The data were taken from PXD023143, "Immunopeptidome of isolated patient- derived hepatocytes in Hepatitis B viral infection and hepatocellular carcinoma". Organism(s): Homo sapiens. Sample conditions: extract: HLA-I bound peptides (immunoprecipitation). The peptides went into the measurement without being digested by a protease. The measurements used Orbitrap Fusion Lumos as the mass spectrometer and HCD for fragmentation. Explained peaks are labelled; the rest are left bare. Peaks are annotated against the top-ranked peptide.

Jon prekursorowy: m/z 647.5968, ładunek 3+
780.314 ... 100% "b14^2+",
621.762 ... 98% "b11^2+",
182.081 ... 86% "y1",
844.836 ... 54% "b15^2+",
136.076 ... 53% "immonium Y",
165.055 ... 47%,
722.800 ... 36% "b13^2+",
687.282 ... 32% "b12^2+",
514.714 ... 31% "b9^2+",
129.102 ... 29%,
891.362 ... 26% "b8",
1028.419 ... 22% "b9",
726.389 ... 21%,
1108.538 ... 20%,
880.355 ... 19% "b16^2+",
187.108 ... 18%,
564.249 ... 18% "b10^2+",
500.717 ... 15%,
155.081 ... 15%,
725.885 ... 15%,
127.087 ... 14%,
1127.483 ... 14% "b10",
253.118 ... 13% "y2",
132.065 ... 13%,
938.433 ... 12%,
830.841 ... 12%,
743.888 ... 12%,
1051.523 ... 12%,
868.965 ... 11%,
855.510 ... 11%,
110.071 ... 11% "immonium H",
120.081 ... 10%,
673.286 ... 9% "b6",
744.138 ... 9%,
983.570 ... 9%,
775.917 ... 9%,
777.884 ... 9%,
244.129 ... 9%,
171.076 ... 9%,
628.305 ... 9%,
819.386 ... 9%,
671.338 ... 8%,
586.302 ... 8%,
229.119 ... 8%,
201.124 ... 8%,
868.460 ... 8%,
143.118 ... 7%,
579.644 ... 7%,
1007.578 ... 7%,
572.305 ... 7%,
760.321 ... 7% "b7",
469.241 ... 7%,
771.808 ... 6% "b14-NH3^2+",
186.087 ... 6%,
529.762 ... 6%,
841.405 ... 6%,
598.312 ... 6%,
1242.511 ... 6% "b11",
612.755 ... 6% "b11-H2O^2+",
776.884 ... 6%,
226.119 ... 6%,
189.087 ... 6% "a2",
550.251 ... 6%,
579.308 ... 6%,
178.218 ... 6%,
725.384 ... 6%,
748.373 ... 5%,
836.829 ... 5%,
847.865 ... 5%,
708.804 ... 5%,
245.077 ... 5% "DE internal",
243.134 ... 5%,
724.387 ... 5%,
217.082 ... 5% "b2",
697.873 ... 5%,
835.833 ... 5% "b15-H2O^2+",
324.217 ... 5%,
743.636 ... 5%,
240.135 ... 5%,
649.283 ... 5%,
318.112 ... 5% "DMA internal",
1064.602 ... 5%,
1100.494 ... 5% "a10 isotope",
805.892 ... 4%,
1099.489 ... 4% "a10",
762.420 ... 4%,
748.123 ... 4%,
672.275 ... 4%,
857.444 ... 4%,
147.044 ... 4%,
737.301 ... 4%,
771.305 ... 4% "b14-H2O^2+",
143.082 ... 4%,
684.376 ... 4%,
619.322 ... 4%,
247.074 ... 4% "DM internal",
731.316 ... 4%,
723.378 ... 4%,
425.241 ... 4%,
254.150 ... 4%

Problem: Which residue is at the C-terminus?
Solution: Y = tyrosine.

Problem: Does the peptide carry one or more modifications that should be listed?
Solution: No.

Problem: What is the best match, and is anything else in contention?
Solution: SEADRNSMHVDMADEAY
Reliability: 99%
Not ruled out: none found

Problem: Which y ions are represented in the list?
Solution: y1 and y2.

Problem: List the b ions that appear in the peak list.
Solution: b2, b6, b7, b8, b9, b10, b11, b12, b13, b14, b15 and b16.

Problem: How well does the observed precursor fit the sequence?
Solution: A theoretical m/z of 647.5965 puts the error at +0.5 ppm.